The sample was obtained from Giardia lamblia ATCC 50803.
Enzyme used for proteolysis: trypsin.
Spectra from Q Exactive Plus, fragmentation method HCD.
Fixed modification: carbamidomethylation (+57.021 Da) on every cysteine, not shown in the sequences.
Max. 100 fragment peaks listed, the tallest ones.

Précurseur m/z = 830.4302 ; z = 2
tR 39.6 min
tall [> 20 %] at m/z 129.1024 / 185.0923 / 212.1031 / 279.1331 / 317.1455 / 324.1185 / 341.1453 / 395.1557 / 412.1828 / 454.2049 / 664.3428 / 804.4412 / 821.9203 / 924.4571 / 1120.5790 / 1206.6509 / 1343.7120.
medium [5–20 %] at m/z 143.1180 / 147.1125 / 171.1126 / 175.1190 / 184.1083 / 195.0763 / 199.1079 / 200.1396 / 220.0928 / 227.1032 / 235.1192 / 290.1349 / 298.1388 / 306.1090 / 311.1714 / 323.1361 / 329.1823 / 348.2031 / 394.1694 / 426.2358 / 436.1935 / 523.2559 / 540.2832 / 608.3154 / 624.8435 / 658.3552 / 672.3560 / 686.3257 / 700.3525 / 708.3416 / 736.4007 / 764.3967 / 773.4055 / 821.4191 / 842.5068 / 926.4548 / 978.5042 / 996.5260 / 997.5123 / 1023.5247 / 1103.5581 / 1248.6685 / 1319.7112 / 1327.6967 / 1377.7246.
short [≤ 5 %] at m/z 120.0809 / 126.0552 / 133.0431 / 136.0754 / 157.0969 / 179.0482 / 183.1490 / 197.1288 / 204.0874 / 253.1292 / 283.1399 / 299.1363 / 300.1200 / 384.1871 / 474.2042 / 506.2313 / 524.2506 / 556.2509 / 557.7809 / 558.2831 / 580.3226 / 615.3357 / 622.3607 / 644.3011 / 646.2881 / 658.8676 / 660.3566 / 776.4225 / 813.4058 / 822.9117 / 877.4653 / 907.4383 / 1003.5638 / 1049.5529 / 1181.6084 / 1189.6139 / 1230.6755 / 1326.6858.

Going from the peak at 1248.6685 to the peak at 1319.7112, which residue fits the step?
The residue matching the gap of 71.0427 is alanine (A), residue mass 71.0371.

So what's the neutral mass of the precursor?
It comes to 1658.846 Da, via (m/z − 1.00728) × 2.

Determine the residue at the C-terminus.
Asparagine (N).

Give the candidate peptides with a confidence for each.
1. NPEAKPVPYPIHPSN: 0.99

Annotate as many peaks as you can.
mz,ion
1120.5790,y10
317.1455,y3
412.1828,b4
212.1031,b2
341.1453,b3
924.4571,y8
664.3428,y6
1343.7120,b12
395.1557,b4-NH3
185.0923,internal PS
324.1185,b3-NH3
1206.6509,b11
454.2049,y4
821.9203,precursor-NH3^2
235.1192,internal HP
736.4007,b7
436.1935,y4-H2O
540.2832,b5
608.3154,internal PYPIH
426.2358,internal PEAK
773.4055,y14^2
195.0763,b2-NH3
323.1361,b3-H2O
1248.6685,y11
672.3560,b12^2
199.1079,internal PE-CO
394.1694,b4-H2O
348.2031,internal PIH
298.1388,internal PEA
1319.7112,y12
220.0928,y2
200.1396,internal AK
978.5042,b9-H2O
1103.5581,y10-NH3
821.4191,precursor-H2O^2
227.1032,internal PE
311.1714,internal EAK-H2O
624.8435,y11^2
764.3967,b14^2
523.2559,b5-NH3
184.1083,a2
329.1823,internal EAK
1023.5247,y9
136.0754,imm. Y
622.3607,internal PEAKPV
197.1288,internal PV
1326.6858,b12-NH3
299.1363,y3-H2O
384.1871,a4
300.1200,y3-NH3
660.3566,y12^2
907.4383,y8-NH3
157.0969,internal PS-CO

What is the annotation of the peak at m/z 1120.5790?
The peak at m/z 1120.5790 is assigned to y10, which represents the last 10 residues (PVPYPIHPSN), charge 1+.

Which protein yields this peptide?
Ribosomal protein L26 (GL50803_0015046, A8BFT3, Giardia intestinalis), residues 89 to 103.

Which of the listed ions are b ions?
b2, b3, b4, b5, b7, b11, b12 and b14.